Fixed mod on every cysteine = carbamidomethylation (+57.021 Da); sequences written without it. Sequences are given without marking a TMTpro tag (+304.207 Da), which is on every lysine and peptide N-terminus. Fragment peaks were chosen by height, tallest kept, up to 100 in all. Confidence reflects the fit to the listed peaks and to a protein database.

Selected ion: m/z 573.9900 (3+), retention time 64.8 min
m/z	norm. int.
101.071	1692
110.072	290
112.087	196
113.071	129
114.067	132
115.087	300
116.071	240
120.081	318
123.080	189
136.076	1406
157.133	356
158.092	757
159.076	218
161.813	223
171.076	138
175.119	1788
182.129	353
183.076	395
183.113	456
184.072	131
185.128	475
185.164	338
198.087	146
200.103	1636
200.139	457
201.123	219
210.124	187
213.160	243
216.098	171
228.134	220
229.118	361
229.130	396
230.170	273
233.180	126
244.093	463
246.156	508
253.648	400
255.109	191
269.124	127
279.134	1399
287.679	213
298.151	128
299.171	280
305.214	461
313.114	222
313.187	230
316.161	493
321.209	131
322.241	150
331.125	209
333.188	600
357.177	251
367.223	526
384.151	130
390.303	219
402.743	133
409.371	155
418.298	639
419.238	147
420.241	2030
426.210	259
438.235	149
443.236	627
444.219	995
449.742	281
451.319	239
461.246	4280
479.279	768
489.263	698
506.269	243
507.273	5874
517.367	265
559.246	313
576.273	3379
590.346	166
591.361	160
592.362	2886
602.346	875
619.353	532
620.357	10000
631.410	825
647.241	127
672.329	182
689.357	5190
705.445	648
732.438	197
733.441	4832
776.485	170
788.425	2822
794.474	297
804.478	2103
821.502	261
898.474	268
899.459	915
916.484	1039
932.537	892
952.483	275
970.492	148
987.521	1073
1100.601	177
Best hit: N[+0.9840]SILAQVLDQSAR [confident, 99%]
PTMs: deamidation on N1
Theoretical neutral mass: 1718.9488 Da
Error: -0.3 ppm
Intensity explained: 83%
Bond coverage: 12 of 12
From protein: Programmed cell death protein 5 (PDCD5, O14737)
Protein positions: 41-53
Taxon: Homo sapiens
Neutral mass: 1718.948 Da
Peak labels: 620.357: b3; 507.273: b2; 689.357: y6; 733.441: b4; 461.246: y4; 576.273: y5; 592.362: a3; 788.425: y7; 804.478: b5; 420.241: b1; 175.119: y1; 101.071: imm(Q); 200.103: internal AQ; 987.521: y9; 916.484: y8; 444.219: y4-NH3; 899.459: y8-NH3; 932.537: b6; 602.346: b3-H2O; 479.279: a2; 158.092: y1-NH3; 489.263: b2-H2O; 705.445: a4; 443.236: y4-H2O; 333.188: y3; 246.156: y2; 316.161: y3-NH3; 185.128: internal LA; 244.093: internal DQ; 305.214: cleaved tag; 200.139: internal QV-CO; 183.113: internal SI-H2O; 229.130: y2-NH3; 229.118: internal LD; 157.133: internal LA-CO; 185.164: internal VL-CO; 559.246: y5-NH3; 449.742: y8-H2O 2+; 299.171: internal AQV; 898.474: y8-H2O; 357.177: internal LDQ; 213.160: internal VL; 313.187: internal LAQ; 313.114: internal DQS-H2O; 228.134: internal QV; 201.123: internal SI; 159.076: internal SA; 331.125: internal DQS; 112.087: imm(R-NH3); 672.329: y6-NH3; 1100.601: y10; 216.098: internal QS; 776.485: a5; 970.492: y9-NH3; 198.087: internal QS-H2O

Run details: Species of origin: Homo sapiens. Experimental condition: strain: PC3; fraction: 12. The sample was digested using trypsin. Data were collected with HCD fragmentation on Q Exactive.